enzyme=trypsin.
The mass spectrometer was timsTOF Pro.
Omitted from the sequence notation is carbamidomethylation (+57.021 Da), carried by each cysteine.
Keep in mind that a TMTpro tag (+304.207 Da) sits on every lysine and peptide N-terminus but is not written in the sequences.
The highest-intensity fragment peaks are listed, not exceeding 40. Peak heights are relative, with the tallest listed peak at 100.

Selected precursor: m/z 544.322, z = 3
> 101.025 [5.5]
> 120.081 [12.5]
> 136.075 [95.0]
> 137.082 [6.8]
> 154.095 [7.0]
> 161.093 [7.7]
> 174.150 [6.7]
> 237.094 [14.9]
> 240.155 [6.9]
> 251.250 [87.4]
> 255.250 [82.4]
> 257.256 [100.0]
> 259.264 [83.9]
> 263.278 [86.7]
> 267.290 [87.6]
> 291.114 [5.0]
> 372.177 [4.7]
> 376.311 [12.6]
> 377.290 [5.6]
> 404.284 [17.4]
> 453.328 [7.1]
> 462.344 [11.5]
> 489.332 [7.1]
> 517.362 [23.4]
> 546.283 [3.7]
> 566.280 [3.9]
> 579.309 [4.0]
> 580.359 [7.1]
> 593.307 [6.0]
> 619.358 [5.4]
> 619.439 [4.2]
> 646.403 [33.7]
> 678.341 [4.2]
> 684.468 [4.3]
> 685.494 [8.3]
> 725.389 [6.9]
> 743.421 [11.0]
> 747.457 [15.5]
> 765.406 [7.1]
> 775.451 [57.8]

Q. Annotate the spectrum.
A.
* 580.359 = y2 +EK
* 743.421 = y3 +Y
* 404.284 = b1 +V
* 517.362 = b2 +I
* 646.403 = b3 +E
* 775.451 = b4 +E
* 747.457 = a4
* 372.177 = internal IEE
* 136.075 = Imm-Y

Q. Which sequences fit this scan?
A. VIEEIYEK
Conf.: almost certain

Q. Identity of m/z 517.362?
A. The peak at m/z 517.362 comes from b2, that is, the first 2 residues (VI), charge 1+.

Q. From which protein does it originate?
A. RNA helicase aquarius (Aqr, A0A8C2MRH8), residues 45 to 52; number of other genes with the same peptide: 1.